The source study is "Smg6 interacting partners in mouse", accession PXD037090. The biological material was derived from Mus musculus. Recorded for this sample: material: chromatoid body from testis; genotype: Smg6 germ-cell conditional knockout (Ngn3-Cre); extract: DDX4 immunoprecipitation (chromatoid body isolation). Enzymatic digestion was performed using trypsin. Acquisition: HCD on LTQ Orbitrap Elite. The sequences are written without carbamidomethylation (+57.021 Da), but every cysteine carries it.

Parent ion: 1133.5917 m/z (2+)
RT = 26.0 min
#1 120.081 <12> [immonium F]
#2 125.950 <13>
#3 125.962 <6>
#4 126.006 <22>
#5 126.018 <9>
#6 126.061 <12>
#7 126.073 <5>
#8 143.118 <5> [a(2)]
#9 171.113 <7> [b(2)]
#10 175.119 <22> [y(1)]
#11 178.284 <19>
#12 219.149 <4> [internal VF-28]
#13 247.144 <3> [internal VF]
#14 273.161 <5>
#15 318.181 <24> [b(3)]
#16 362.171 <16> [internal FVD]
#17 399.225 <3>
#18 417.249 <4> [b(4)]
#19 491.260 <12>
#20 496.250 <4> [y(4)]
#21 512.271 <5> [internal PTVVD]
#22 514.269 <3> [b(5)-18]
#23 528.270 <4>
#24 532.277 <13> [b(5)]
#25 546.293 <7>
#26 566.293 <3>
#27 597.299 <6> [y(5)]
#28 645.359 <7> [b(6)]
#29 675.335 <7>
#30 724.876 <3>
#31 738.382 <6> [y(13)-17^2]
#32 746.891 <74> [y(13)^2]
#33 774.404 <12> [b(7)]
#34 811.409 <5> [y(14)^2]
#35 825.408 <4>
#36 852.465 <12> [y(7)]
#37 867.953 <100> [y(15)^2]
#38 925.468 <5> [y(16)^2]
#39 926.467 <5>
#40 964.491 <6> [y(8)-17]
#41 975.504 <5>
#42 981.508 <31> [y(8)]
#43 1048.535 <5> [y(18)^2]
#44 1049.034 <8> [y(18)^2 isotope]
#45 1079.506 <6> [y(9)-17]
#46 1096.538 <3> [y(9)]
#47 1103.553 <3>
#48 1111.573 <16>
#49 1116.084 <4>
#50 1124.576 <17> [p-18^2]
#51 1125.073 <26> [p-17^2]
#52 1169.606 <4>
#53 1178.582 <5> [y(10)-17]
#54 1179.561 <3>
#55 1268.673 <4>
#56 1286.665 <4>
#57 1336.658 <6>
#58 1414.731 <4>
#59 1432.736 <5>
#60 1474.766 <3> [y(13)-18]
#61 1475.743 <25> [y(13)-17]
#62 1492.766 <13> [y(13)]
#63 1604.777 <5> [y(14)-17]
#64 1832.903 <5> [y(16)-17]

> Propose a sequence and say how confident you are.
AVFVDLEPTVVDEVRTGTYR
Est. probability: 0.99
Next best: -

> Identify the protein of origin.
Tubulin alpha-3 chain (Tuba3a, P05214), residues 65 to 84.

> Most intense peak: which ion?
The identity of the m/z 867.953 peak is y(15)^2: the last 15 residues (LEPTVVDEVRTGTYR), charge 2+.